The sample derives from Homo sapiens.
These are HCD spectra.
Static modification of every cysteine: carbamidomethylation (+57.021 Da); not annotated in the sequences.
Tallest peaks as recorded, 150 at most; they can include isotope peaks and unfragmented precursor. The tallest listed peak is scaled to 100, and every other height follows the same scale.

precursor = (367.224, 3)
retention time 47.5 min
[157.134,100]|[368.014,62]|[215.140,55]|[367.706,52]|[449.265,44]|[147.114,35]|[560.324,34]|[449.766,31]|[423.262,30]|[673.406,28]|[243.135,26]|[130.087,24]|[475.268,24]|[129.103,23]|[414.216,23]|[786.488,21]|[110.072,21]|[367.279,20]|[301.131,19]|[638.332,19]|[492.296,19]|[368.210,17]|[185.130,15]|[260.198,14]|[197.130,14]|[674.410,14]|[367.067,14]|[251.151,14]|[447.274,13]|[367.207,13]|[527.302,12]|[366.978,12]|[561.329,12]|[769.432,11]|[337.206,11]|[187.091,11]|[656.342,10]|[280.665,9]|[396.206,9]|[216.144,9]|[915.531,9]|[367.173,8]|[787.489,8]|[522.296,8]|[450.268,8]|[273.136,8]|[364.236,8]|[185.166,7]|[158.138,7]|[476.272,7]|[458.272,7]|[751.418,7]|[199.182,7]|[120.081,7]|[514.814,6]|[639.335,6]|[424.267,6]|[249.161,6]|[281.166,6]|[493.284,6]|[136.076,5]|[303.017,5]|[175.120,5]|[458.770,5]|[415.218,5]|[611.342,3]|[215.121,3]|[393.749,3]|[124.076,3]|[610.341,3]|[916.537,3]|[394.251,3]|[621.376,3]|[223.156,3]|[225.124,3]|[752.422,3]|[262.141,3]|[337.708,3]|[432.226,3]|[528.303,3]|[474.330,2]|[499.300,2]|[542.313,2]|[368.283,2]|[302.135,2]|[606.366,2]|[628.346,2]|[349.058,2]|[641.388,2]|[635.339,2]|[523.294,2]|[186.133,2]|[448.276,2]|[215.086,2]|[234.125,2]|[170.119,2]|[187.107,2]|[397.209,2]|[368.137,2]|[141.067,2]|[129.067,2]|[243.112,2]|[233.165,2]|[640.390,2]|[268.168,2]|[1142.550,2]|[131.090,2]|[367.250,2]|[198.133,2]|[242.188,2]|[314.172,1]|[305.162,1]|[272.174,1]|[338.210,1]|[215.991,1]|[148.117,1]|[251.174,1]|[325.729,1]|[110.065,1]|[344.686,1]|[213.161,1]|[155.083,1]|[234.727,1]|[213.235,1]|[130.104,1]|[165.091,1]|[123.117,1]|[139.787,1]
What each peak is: 147.114 = y1 | 260.198 = y2 | 423.262 = y3 | 560.324 = y4 | 280.665 = y4^2 | 673.406 = y5 | 337.206 = y5^2 | 786.488 = y6 | 393.749 = y6^2 | 915.531 = y7 | 458.272 = y7^2 | 514.814 = y8^2 | 185.130 = b2 | 314.172 = b3 | 129.103 = y1-18 | 130.087 = y1-17 | 242.188 = y2-18 | 542.313 = y4-18 | 449.265 = y7-18^2 | 157.134 = a2 | 215.140 = int. LE-28 | 223.156 = int. LH-28 | 225.124 = int. LE-18 | 243.135 = int. LE | 251.151 = int. LH | 273.136 = int. HY-28 | 301.131 = int. HY | 364.236 = int. LLH | 414.216 = int. LHY | 527.302 = int. LLHY | 110.072 = Imm-H | 136.076 = Imm-Y | 131.090 = y1-17 iso1 | 148.117 = y1 iso1 | 158.138 = a2 iso1 | 186.133 = b2 iso1 | 216.144 = int. LE-28 iso1 | 281.166 = y4^2 iso1 | 302.135 = int. HY iso1 | 337.708 = y5^2 iso1 | 338.210 = y5^2 iso2 | 394.251 = y6^2 iso1 | 415.218 = int. LHY iso1 | 424.267 = y3 iso1 | 449.766 = y7-18^2 iso1 | 450.268 = y7-18^2 iso2 | 458.770 = y7^2 iso1 | 528.303 = int. LLHY iso1 | 561.329 = y4 iso1 | 674.410 = y5 iso1 | 787.489 = y6 iso1 | 916.537 = y7 iso1
Plausible peptides:
1. ALELLHYLK - 99%
PTMs: none | Share of listed intensity explained: 61% | Cleavages seen: 8 of 8 | Protein: Small ribosomal subunit protein mS29 (DAP3, P51398) | Location: 105-113 | Precursor neutral mass: 1098.650 Da | Stretches of unproven order: none